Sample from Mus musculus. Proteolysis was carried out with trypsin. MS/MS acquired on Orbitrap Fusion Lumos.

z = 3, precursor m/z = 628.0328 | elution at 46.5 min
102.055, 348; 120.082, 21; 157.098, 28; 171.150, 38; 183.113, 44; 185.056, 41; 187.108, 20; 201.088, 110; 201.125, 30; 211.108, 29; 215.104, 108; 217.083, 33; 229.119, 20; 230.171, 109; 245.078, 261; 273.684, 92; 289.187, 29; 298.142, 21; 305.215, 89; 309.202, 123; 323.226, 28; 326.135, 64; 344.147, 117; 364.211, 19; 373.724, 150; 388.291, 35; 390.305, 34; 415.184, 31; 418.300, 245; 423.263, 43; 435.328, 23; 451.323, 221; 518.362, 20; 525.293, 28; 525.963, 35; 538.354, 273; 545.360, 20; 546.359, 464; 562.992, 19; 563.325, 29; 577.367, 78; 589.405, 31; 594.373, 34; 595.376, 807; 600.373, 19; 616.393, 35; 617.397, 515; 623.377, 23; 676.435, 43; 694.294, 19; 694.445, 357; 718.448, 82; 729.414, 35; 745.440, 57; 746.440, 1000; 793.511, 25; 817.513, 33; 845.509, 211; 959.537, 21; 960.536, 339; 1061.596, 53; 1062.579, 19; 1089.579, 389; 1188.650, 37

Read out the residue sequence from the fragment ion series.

The uncharged mass of the precursor at m/z 628.0328 (3+) is 1881.077 Da.

Stepping through the y ions from the C-terminus, beginning from water plus a proton (19.018):
y1 451.323: +432.305 = K(+304.21)
y2 538.354: +87.031 = S
y3 595.376: +57.022 = G
y4 694.445: +99.069 = V
y5 793.511: +99.066 = V
From the last y ion to the whole peptide (MH+): 1088.57 = an unread stretch

b ions: N-terminus first, starting mass one proton (1.007):
b1 418.300: +417.293 = L/I with the terminal +304.21
b2 546.359: +128.059 = Q
b3 617.397: +71.038 = A
b4 746.440: +129.043 = E
b5 845.509: +99.069 = V
b6 960.536: +115.027 = D
b7 1089.579: +129.043 = E
b8 1188.650: +99.071 = V

The matching sequence is [TMTpro]-LQAEVDEVVGSK[TMTpro], which has a calculated mass of 1881.070 Da. Telling L from I takes more than these masses.

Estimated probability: 0.99
Fragment assignments: 451.323 = y1+, 538.354 = y2+, 595.376 = y3+, 694.445 = y4+, 793.511 = y5+, 418.300 = b1+, 546.359 = b2+, 617.397 = b3+, 746.440 = b4+, 845.509 = b5+, 960.536 = b6+, 1089.579 = b7+, 1188.650 = b8+, 577.367 = y3-H2O+, 289.187 = y3-H2O++, 676.435 = y4-H2O+, 600.373 = b3-NH3+, 729.414 = b4-NH3+, 390.305 = a1+, 518.362 = a2+, 589.405 = a3+, 718.448 = a4+, 817.513 = a5+, 157.098 = internal-VG, 187.108 = internal-VD-CO, 201.088 = internal-AE, 201.125 = internal-EV-CO, 211.108 = internal-EV-H2O, 215.104 = internal-VD, 217.083 = internal-DE-CO, 229.119 = internal-EV, 245.078 = internal-DE, 326.135 = internal-EVD-H2O, 344.147 = internal-EVD, 415.184 = internal-AEVD, 102.055 = imm E, 305.215 = whole tag